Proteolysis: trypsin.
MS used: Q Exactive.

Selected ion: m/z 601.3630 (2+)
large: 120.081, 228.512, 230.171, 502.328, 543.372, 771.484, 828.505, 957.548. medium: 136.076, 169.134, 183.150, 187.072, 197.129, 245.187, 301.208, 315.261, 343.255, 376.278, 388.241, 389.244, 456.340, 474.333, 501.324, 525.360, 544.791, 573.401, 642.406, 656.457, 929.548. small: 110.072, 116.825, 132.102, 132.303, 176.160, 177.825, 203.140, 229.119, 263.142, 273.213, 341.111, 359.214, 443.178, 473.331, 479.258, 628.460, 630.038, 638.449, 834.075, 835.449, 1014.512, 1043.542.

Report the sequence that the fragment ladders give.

Precursor neutral mass is 1200.711 Da (m/z 601.3630, charge state 2+).

b series, read from the N-terminus, starting from a proton (1.007):
b1 343.255: +342.248 = L/I with the terminal +229.16
b2 456.340: +113.085 = L/I
b3 543.372: +87.032 = S
b4 656.457: +113.085 = L/I
b5 771.484: +115.027 = D
b6 828.505: +57.021 = G
b7 957.548: +129.043 = E
Interval from the last b ion to the full peptide (MH+ less H2O): 226.16 = maybe L/I + L/I

These singly charged ions give only part of the sequence: (+229.16)-LLSLDGE<gap 226.16>. Mass does not tell L from I, so L stands for either.

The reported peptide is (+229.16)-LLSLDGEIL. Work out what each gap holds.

- IL: calculated 226.168, observed 226.16
Calculated mass 1200.717 Da; observed 1200.711 Da.

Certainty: 99%
Matched peaks: 132.102: y_1, 230.171: intact tag, 245.187: y_2, 315.261: a_1, 343.255: b_1, 456.340: b_2, 525.360: b_3-H2O, 543.372: b_3, 628.460: a_4, 638.449: b_4-H2O, 656.457: b_4, 771.484: b_5, 828.505: b_6, 929.548: a_7, 957.548: b_7